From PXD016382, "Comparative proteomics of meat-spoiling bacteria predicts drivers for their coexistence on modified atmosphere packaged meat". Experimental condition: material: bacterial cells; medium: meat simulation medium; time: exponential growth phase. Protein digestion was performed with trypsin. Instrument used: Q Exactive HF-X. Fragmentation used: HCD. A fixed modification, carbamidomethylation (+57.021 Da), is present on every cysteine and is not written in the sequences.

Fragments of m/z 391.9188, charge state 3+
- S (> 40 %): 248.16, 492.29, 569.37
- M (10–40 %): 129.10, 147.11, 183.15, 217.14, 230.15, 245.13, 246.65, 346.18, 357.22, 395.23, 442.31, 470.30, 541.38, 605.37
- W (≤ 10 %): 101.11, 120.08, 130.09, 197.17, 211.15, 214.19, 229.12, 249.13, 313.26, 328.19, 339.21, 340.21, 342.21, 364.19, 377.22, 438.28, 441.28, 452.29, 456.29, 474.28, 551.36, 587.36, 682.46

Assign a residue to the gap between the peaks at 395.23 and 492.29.
Difference 97.06, in line with proline (P) (residue mass 97.05).

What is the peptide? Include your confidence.
KIDLVLPFTK - confident

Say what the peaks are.
492.29  y4
569.37  b5
248.16  y2
246.65  y4^2
470.30  b4
541.38  a5
395.23  y3
245.13  internal-PF
217.14  internal-PF-CO
129.10  y1-H2O
183.15  internal-LP-CO
346.18  internal-PFT
605.37  y5
442.31  a4
230.15  y2-H2O
147.11  y1
357.22  b3
328.19  internal-DLV
474.28  y4-H2O
214.19  a2
339.21  b3-H2O
229.12  internal-ID
249.13  internal-FT
342.21  internal-IDL
377.22  y3-H2O
130.09  y1-NH3
120.08  imm F
452.29  b4-H2O
587.36  y5-H2O
551.36  b5-H2O
441.28  internal-IDLV
682.46  b6
211.15  internal-LP
101.11  a1

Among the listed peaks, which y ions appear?
y1, y2, y3, y4 and y5.

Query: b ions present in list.
b3, b4, b5 and b6.